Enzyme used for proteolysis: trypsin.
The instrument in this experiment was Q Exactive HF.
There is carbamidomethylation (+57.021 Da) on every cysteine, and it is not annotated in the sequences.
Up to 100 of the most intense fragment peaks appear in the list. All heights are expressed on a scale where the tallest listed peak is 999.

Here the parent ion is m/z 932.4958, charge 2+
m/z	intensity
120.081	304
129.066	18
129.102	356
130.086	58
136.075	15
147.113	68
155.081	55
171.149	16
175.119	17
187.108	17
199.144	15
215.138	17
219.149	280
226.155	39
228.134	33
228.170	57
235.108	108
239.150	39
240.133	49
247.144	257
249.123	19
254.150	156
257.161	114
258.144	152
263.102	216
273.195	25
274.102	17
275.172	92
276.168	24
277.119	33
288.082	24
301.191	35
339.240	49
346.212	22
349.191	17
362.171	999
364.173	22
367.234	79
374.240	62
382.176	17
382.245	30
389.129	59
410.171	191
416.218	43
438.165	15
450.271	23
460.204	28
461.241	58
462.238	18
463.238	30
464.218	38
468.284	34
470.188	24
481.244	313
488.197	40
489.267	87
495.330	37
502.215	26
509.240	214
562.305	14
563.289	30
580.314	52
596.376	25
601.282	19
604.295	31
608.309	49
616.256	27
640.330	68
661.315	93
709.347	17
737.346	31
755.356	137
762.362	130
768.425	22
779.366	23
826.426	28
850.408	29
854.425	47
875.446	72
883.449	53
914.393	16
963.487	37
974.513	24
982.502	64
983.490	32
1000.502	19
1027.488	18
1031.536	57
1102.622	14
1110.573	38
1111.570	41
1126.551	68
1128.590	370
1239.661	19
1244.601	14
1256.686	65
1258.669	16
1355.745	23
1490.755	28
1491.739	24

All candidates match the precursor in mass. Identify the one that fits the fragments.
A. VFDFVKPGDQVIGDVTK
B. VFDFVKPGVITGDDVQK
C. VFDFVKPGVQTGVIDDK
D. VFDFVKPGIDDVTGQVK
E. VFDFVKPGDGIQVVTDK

Final answer: B, VFDFVKPGVITGDDVQK.

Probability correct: 0.99
Assignments:
immonium F 120.081
y1-H2O 129.102
y1-NH3 130.086
y1 147.113
internal PG 155.081
internal IT 215.138
a2 219.149
internal KP 226.155
internal VQ 228.134
internal VK 228.170
internal FD-CO 235.108
b2 247.144
internal PGV 254.150
y2-H2O 257.161
y2-NH3 258.144
internal FD 263.102
internal TGD 274.102
y2 275.172
internal GDD 288.082
b3 362.171
internal PGVI 367.234
y3 374.240
internal VKPG 382.245
internal TGDD 389.129
internal FDF 410.171
internal PGVIT 468.284
a4 481.244
y4 489.267
b4 509.240
a5 580.314
y5 604.295
b5 608.309
y6 661.315
y7 762.362
y8 875.446
y9 974.513
y10 1031.536
b10 1102.622
y11-H2O 1110.573
y11-NH3 1111.570
y11 1128.590
y12-NH3 1239.661
y12 1256.686
y13 1355.745
b14 1490.755